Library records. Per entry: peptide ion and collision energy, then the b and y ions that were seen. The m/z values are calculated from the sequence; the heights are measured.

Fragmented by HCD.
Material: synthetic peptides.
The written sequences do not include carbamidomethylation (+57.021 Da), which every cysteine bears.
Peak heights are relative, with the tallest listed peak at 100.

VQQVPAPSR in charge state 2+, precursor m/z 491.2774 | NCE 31
175.119 19 = y1, 228.134 34 = b2, 264.150 3 = y5++, 313.685 1 = y6++, 356.193 35 = b3, 359.204 6 = y3,
430.241 2 = y4, 455.261 5 = b4, 527.294 100 = y5, 626.362 19 = y6, 754.421 44 = y7

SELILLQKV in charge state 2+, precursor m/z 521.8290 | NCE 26
118.086 4 = y1, 217.082 100 = b2, 246.181 27 = y2, 330.166 79 = b3, 374.240 16 = y3, 413.792 8 = y7++,
443.250 30 = b4, 463.289 2 = b8++, 487.324 35 = y4, 556.334 17 = b5, 600.408 89 = y5, 669.418 9 = b6,
713.492 60 = y6, 797.477 5 = b7, 826.576 74 = y7, 925.572 1 = b8

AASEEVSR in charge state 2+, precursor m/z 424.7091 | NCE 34
143.081 33 = b2, 175.119 45 = y1, 230.114 6 = b3, 262.151 22 = y2, 361.219 31 = y3, 490.262 60 = y4,
619.305 32 = y5, 706.337 100 = y6, 777.374 12 = y7

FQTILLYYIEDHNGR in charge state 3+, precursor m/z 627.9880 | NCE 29
175.119 17 = y1, 232.140 6 = y2, 276.134 84 = b2, 346.183 6 = y3, 377.182 23 = b3, 420.702 10 = y7++,
483.242 31 = y4, 490.266 7 = b4, 502.233 28 = y8++, 583.765 53 = y9++, 598.269 26 = y5, 640.307 60 = y10++,
696.849 92 = y11++, 727.312 56 = y6, 753.391 36 = y12++, 803.915 100 = y13++, 840.396 64 = y7, 867.944 7 = y14++,
1003.459 63 = y8, 1166.522 60 = y9, 1279.607 25 = y10, 1392.691 13 = y11

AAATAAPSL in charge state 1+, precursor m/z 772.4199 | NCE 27
214.119 4 = b3, 219.134 3 = y2, 315.166 14 = b4, 316.187 100 = y3, 386.203 59 = b5, 387.224 35 = y4,
457.241 80 = b6, 458.261 3 = y5, 554.293 4 = b7, 559.309 3 = y6, 630.346 2 = y7, 641.325 2 = b8

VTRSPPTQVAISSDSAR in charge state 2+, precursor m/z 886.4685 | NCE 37
175.119 42 = y1, 201.123 9 = b2, 246.156 6 = y2, 333.188 100 = y3, 357.224 40 = b3, 434.238 9 = b8++,
444.257 32 = b4, 448.215 6 = y4, 483.772 7 = b9++, 519.291 4 = b10++, 535.247 2 = y5, 616.318 3 = y12++,
622.279 15 = y6, 664.844 51 = y13++, 735.363 9 = y7, 739.410 5 = b7, 786.410 6 = y15++, 806.400 18 = y8,
836.934 4 = y16++, 867.468 12 = b8, 905.469 17 = y9, 966.537 6 = b9, 1033.527 7 = y10, 1037.574 13 = b10,
1134.575 9 = y11, 1150.658 7 = b11, 1231.628 26 = y12, 1324.722 3 = b13, 1328.680 61 = y13, 1415.713 24 = y14,
1439.749 46 = b14, 1597.818 5 = b16

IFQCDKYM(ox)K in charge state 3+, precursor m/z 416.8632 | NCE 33
147.113 60 = y1, 261.160 12 = b2, 293.157 4 = y4++, 294.148 40 = y2, 430.686 22 = y6++, 457.212 46 = y3,
494.715 25 = y7++, 568.249 47 = y8++, 585.307 32 = y4, 700.333 31 = y5, 860.364 100 = y6, 988.423 6 = y7